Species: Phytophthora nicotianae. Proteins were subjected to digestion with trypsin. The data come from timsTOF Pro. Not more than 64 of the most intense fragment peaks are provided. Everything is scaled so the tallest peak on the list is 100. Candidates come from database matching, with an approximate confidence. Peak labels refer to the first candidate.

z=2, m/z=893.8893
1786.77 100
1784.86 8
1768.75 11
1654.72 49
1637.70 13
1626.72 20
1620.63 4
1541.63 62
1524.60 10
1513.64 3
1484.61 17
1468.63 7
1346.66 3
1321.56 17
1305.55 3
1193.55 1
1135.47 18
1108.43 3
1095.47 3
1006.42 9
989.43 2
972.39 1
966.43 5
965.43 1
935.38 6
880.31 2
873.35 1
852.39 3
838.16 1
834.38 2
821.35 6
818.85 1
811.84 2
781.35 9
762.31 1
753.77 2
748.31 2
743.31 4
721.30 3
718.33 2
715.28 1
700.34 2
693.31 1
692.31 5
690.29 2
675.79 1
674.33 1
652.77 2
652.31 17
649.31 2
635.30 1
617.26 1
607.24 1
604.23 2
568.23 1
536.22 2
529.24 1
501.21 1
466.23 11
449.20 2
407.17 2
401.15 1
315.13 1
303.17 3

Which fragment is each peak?
303.17 y3, 466.23 y4, 652.31 y5, 781.35 y6, 852.39 y7, 966.43 y8, 1095.47 y9, 401.15 b4, 529.24 b5, 692.31 b6, 821.35 b7, 935.38 b8, 1006.42 b9, 1135.47 b10, 568.23 b10 2+, 1321.56 b11, 1484.61 b12, 1541.63 b13, 1654.72 b14, 449.20 y4-NH3, 834.38 y7-H2O, 652.77 b11-NH3 2+, 1524.60 b13-NH3, 762.31 b13-H2O 2+, 1637.70 b14-NH3, 818.85 b14-H2O 2+, 1513.64 a13, 1626.72 a14, 1786.77 p, 407.17 int WYG, 501.21 int NAEW, 536.22 int EWYG

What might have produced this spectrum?
GNNDKYENAEWYGIN, probability 99%

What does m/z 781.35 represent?
m/z 781.35, ion y6, the last 6 residues (EWYGIN), charge 1+.

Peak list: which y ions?
y3, y4, y5, y6, y7, y8 and y9.